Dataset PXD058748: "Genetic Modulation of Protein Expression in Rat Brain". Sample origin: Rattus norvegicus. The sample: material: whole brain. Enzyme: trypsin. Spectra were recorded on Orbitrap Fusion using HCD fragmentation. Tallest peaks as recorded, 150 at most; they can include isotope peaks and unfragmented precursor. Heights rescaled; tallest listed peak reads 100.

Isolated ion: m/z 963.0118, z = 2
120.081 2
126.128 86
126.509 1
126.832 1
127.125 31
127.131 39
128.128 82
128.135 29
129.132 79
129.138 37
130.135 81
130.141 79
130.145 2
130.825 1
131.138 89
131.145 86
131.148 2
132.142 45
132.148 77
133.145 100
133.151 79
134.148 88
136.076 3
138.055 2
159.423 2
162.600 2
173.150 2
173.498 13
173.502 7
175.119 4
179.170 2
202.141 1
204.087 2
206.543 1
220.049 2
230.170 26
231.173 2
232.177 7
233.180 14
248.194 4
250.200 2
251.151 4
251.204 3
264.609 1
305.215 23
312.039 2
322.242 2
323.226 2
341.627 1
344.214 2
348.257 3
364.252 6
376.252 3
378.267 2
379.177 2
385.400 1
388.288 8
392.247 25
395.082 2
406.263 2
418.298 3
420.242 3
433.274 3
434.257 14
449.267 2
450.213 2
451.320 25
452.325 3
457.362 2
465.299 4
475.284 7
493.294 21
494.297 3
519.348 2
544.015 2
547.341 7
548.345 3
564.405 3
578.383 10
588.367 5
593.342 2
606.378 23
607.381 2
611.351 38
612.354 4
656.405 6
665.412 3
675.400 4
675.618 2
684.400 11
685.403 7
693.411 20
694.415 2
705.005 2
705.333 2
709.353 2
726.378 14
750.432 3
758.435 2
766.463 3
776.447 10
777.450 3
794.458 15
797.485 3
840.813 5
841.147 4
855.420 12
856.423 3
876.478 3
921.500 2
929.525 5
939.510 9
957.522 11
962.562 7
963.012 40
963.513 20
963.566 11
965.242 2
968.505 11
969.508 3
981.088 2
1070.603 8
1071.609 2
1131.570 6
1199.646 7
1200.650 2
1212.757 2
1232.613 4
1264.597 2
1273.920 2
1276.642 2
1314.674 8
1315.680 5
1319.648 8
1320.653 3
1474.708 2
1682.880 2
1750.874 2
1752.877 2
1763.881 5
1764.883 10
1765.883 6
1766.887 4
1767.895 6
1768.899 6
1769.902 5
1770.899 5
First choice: (tmtpro)-STLSTYLEDC(cam)K(tmtpro), secure
Molecular formula: C71[13C]14H139N15[15N]4O28S
Calculated mass: 1924.0109 Da
Intensity explained: 83%
Bond coverage: 10 of 10
Protein: COMM domain-containing protein 3 (Commd3, Q6P9U3)
Annotated peaks: 126.128 is tag reporter, 127.125 is tag reporter, 127.131 is tag reporter, 128.128 is tag reporter, 128.135 is tag reporter, 129.132 is tag reporter, 129.138 is tag reporter, 130.135 is tag reporter, 130.141 is tag reporter, 130.145 is tag reporter, 131.138 is tag reporter, 131.145 is tag reporter, 131.148 is tag reporter, 132.142 is tag reporter, 132.148 is tag reporter, 133.145 is tag reporter, 133.151 is tag reporter, 134.148 is tag reporter, 136.076 is immonium Y, 305.215 is whole tag, 364.252 is a1, 392.247 is b1, 451.320 is y1, 452.325 is y1 13C, 465.299 is a2, 475.284 is b2-18, 493.294 is b2, 494.297 is b2 13C, 578.383 is a3, 588.367 is b3-18, 593.342 is y2-18, 606.378 is b3, 607.381 is b3 13C, 611.351 is y2, 612.354 is y2 13C, 665.412 is a4, 675.400 is b4-18, 693.411 is b4, 694.415 is b4 13C, 709.353 is y3-17, 726.378 is y3, 766.463 is a5, 776.447 is b5-18, 777.450 is b5-18 13C, 794.458 is b5, 855.420 is y4, 856.423 is y4 13C, 929.525 is a6, 939.510 is b6-18, 957.522 is b6, 963.012 is precursor^2+, 963.513 is precursor^2+ 13C, 968.505 is y5, 969.508 is y5 13C, 1070.603 is b7, 1071.609 is b7 13C, 1131.570 is y6, 1199.646 is b8, 1200.650 is b8 13C, 1232.613 is y7, 1314.674 is b9, 1315.680 is b9 13C, 1319.648 is y8, 1320.653 is y8 13C, 1474.708 is b10